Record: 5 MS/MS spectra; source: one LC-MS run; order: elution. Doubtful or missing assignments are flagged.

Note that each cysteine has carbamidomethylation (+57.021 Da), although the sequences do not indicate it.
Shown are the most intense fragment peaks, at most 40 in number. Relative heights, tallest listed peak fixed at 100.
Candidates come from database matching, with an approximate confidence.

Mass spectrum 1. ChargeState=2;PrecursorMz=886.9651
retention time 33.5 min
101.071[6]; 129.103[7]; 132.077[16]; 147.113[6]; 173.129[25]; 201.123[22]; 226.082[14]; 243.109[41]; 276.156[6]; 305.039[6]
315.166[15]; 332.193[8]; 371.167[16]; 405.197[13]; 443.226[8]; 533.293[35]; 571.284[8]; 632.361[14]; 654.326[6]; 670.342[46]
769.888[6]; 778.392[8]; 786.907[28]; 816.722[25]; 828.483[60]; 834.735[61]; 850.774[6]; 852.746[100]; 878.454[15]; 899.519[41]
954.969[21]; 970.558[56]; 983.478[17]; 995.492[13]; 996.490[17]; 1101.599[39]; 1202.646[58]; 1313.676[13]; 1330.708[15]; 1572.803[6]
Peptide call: TVNQQTMAAPVVKEEK
Chance of being right: 0.99
Lower-ranked matches: none
Explained peaks:
m/z 101.071: immonium Q
m/z 129.103: y1-H2O
m/z 147.113: y1
m/z 173.129: a2
m/z 201.123: b2
m/z 243.109: int. NQ
m/z 276.156: y2
m/z 315.166: b3
m/z 371.167: int. NQQ
m/z 405.197: y3
m/z 443.226: b4
m/z 533.293: y4
m/z 571.284: b5
m/z 632.361: y5
m/z 654.326: b6-H2O
m/z 778.392: y14-NH3(2+)
m/z 786.907: y14(2+)
m/z 828.483: y7
m/z 878.454: precursor-NH3(2+)
m/z 899.519: y8
m/z 970.558: y9
m/z 1101.599: y10
m/z 1202.646: y11
m/z 1313.676: y12-NH3
m/z 1330.708: y12
m/z 1572.803: y14

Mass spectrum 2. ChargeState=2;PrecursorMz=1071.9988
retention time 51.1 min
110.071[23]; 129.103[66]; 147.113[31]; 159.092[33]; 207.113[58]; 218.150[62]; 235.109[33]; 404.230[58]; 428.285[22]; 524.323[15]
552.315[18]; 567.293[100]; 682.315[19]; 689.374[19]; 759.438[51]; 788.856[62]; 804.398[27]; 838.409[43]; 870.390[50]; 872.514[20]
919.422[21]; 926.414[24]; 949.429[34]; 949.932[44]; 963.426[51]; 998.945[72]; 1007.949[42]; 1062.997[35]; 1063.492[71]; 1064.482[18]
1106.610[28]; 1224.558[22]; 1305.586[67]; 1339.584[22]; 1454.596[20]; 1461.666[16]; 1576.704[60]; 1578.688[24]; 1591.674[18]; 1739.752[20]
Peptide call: KYFLHDDRDDGVDYWAK
Chance of being right: 0.99
Lower-ranked matches: none
Explained peaks:
m/z 110.071: immonium H
m/z 129.103: y1-H2O
m/z 147.113: y1
m/z 159.092: immonium W
m/z 218.150: y2
m/z 404.230: y3
m/z 524.323: a4
m/z 552.315: b4
m/z 567.293: y4
m/z 682.315: y5
m/z 689.374: b5
m/z 788.856: b13(2+)
m/z 804.398: b6
m/z 838.409: y7
m/z 870.390: b14(2+)
m/z 919.422: b7
m/z 926.414: y15(2+)
m/z 963.426: b15(2+)
m/z 998.945: b16(2+)
m/z 1007.949: y16(2+)
m/z 1062.997: precursor-H2O(2+)
m/z 1063.492: precursor-NH3(2+)
m/z 1224.558: y10
m/z 1305.586: b10
m/z 1339.584: y11
m/z 1454.596: y12
m/z 1461.666: b12
m/z 1576.704: b13
m/z 1591.674: y13
m/z 1739.752: b14

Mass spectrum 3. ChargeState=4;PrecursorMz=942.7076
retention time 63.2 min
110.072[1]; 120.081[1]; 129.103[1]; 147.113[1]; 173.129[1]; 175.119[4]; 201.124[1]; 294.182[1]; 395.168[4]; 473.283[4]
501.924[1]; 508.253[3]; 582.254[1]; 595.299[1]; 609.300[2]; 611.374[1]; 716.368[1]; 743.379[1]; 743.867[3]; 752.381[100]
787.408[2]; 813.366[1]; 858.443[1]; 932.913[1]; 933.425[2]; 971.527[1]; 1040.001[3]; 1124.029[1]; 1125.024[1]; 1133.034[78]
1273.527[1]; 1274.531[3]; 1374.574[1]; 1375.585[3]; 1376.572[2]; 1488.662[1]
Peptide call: (+43.01)-ETICRVTGGMKVKADRDESSPYAAMLAAQDVAQR
Chance of being right: 0.60
Lower-ranked matches: none
Explained peaks:
m/z 173.129: int. VT-CO
m/z 175.119: y1
m/z 201.124: int. VT
m/z 473.283: y4
m/z 501.924: b13(3+)
m/z 716.368: y6
m/z 743.379: b13-H2O(2+)
m/z 787.408: y7
m/z 858.443: y8
m/z 971.527: y9
m/z 1040.001: y19(2+)
m/z 1124.029: b20-NH3(2+)
m/z 1133.034: y21(2+)

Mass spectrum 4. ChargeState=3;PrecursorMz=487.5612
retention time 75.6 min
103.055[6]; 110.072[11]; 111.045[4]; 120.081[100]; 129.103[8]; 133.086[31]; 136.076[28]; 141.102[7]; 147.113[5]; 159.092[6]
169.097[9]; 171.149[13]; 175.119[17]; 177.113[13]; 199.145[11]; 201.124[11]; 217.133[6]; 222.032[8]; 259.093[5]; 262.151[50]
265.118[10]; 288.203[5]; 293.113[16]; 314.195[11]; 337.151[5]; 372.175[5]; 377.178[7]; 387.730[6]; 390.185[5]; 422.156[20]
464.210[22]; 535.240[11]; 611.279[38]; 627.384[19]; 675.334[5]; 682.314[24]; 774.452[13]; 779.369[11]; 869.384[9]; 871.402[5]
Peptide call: YEELFPAFSDSR
Chance of being right: 0.99
Lower-ranked matches: none
Explained peaks:
m/z 120.081: immonium F
m/z 136.076: immonium Y
m/z 141.102: int. PA-CO
m/z 169.097: int. PA
m/z 175.119: y1
m/z 259.093: int. EE
m/z 262.151: y2
m/z 265.118: a2
m/z 293.113: b2
m/z 372.175: int. EEL
m/z 377.178: y3
m/z 390.185: y7(2+)
m/z 422.156: b3
m/z 464.210: y4
m/z 535.240: b4
m/z 611.279: y5
m/z 682.314: b5
m/z 779.369: b6

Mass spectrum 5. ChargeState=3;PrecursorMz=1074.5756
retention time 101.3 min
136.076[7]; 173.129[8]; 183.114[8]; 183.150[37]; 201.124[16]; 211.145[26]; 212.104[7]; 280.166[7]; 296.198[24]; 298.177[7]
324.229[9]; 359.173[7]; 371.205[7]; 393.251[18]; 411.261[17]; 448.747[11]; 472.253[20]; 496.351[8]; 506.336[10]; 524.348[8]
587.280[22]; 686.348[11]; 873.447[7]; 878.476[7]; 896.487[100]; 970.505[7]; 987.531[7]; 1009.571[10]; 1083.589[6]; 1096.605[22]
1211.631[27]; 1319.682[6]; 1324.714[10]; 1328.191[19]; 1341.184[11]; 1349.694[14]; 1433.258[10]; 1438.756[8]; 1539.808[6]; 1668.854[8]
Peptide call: ISLPLPNFSSLN(+0.98)LRETNLDSLPLVDTHSK
Chance of being right: 0.60
Lower-ranked matches: ISLPLPN(+0.98)FSSLNLRETNLDSLPLVDTHSK (prob. 0.25); ISLPLPNFSSLNLR(+0.98)ETNLDSLPLVDTHSK (prob. 0.05)
Positional isomers that this scan does not fully resolve.
Explained peaks for the leading candidate:
m/z 173.129: a2
m/z 183.114: b2-H2O
m/z 183.150: int. LP-CO
m/z 201.124: b2
m/z 211.145: int. LP
m/z 212.104: int. PN
m/z 280.166: int. SLP-H2O
m/z 296.198: b3-H2O
m/z 298.177: int. SLP
m/z 324.229: int. LPL
m/z 359.173: int. PNF
m/z 371.205: y3
m/z 393.251: b4-H2O
m/z 411.261: b4
m/z 448.747: y8(2+)
m/z 472.253: y4
m/z 496.351: a5
m/z 506.336: b5-H2O
m/z 524.348: b5
m/z 587.280: y5
m/z 686.348: y6
m/z 878.476: y8-H2O
m/z 896.487: y8
m/z 1009.571: y9
m/z 1096.605: y10
m/z 1211.631: y11
m/z 1324.714: y12
m/z 1341.184: y24-NH3(2+)
m/z 1349.694: y24(2+)
m/z 1438.756: y13
m/z 1539.808: y14
m/z 1668.854: y15

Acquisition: The sample was sourced from Homo sapiens. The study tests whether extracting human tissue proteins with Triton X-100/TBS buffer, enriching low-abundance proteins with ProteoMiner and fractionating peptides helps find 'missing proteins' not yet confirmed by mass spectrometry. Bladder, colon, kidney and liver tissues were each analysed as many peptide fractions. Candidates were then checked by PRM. Sample details: material: kidney tissue; method: LC-MS/MS, Q Exactive HF. The sample was digested using trypsin. Ion dissociation was performed by HCD.